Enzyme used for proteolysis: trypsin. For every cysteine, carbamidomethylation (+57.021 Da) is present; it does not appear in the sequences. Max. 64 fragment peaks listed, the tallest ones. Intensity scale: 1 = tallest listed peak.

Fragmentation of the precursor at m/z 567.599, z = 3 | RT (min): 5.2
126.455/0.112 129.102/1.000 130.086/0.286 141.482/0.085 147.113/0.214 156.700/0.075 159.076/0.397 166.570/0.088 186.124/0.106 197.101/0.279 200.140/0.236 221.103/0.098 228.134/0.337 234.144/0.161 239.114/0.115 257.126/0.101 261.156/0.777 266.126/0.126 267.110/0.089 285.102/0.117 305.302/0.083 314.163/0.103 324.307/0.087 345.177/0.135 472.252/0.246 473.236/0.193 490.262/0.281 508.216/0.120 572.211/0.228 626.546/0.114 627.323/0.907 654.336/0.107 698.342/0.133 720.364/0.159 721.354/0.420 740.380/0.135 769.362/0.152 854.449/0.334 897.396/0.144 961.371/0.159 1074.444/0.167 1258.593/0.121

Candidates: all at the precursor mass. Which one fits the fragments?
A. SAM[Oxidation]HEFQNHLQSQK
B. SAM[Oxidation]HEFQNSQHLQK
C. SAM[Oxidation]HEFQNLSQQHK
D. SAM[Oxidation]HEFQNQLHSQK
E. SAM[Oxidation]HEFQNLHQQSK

E

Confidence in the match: near certain, 99%
Peak identities: y(1)-H2O at 129.102, y(1)-NH3 at 130.086, y(1) at 147.113, b(2) at 159.076, internal NL-CO at 200.140, internal NL at 228.134, y(2) at 234.144, internal HE-CO at 239.114, internal QQ at 257.126, internal HQ at 266.126, internal HE at 267.110, internal M[Oxidation]H at 285.102, y(5)²⁺ at 314.163, y(3)-NH3 at 345.177, y(4)-H2O at 472.252, y(4)-NH3 at 473.236, y(4) at 490.262, b(5)-CH4SO at 508.216, b(5) at 572.211, y(5) at 627.323, y(11)²⁺ at 698.342, y(7) at 854.449, b(8) at 961.371, y(10) at 1258.593